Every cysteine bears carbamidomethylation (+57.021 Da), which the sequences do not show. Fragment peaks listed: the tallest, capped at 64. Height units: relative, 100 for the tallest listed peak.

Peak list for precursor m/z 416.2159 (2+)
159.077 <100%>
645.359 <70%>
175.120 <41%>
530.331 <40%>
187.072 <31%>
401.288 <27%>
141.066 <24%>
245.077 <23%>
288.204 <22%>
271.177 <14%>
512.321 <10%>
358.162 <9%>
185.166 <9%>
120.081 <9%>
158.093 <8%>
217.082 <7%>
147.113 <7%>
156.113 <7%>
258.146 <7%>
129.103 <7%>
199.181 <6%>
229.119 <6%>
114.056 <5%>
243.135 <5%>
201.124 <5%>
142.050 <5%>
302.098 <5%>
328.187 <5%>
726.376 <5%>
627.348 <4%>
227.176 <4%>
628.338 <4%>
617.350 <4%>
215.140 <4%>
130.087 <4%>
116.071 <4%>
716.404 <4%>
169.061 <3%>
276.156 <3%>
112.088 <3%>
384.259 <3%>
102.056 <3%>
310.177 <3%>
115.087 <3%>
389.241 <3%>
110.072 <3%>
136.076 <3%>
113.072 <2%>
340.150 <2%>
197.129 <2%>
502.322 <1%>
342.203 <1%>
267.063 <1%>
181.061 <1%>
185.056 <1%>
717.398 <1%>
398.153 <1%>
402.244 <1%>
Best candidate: DADELLR (0.99)
Modified residues: none
Formula: C34H58N10O14
Matched intensity: 76%
Cleavages seen: 5 of 6
Protein: Alkyl hydroperoxide reductase C (ahpC, A0A0B7GXQ1)
Residues: 147-153
Measured neutral mass: 830.417 Da
Order not shown by the fragments: D1-A2
Assignments: 159.077 -> a(2) | 645.359 -> y(5) | 175.120 -> y(1) | 530.331 -> y(4) | 187.072 -> b(2) | 401.288 -> y(3) | 245.077 -> internal DE | 288.204 -> y(2) | 271.177 -> y(2)-NH3 | 512.321 -> y(4)-H2O | 358.162 -> internal DEL | 158.093 -> y(1)-NH3 | 217.082 -> internal DE-CO | 199.181 -> internal LL-CO | 243.135 -> internal EL | 302.098 -> b(3) | 627.348 -> y(5)-H2O | 227.176 -> internal LL | 628.338 -> y(5)-NH3 | 215.140 -> internal EL-CO | 169.061 -> b(2)-H2O | 112.088 -> imm(R-NH3) | 384.259 -> y(3)-NH3 | 102.056 -> imm(E) | 340.150 -> internal DEL-H2O
Likely co-fragmented peptide: IVDIIEK, charge 2, m/z 415.26; its peaks: 147.113 -> y(1) | 276.156 -> y(2) | 328.187 -> b(3) | 389.241 -> y(3) | 502.322 -> y(4) | 617.350 -> y(5)

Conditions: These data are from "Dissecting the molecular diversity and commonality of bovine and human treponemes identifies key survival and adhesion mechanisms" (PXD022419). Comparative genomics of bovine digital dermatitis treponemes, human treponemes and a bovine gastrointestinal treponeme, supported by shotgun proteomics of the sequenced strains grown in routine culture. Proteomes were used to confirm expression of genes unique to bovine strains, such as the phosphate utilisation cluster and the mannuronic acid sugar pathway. Conditions of this sample: material: cell pellet. Proteins were proteolysed with trypsin. The data come from Q Exactive.